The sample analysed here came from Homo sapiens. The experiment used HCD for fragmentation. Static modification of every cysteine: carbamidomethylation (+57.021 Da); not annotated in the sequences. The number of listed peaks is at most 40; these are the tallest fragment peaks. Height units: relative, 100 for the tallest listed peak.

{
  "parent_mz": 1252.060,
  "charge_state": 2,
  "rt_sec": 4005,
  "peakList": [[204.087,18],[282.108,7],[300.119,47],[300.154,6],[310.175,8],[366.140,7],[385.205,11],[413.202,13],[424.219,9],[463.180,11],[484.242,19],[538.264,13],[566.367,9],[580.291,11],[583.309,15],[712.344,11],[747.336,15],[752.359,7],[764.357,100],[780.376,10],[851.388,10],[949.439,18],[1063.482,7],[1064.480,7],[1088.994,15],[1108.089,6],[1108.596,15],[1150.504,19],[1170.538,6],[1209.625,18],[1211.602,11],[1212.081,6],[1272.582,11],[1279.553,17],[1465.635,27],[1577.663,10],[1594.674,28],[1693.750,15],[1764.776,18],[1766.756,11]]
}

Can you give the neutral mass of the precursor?
Applying (m/z − 1.00728) × 2 yields 2502.105 Da.

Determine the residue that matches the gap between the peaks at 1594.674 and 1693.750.
The interval measures 99.076 and matches valine (V), residue mass 99.068.

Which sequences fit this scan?
FYPSDISVEWESNGQPENNYK
Match probability: 99%
Next best: none

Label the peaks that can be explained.
282.108 internal-PSD-18
300.119 internal-PSD
310.175 y2
413.202 internal-PSDI
424.219 y3
463.180 internal-YPSD
538.264 y4
747.336 y6-17
764.357 y6
949.439 y8
1063.482 y9
1064.480 y9 13C
1150.504 y10
1279.553 y11
1465.635 y12
1577.663 y13-17
1594.674 y13
1693.750 y14

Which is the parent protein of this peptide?
Immunoglobulin heavy constant gamma 2 (IGHG2, P01859), residues 251 to 271.

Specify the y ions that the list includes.
y2, y3, y4, y6, y8, y9, y10, y11, y12, y13 and y14.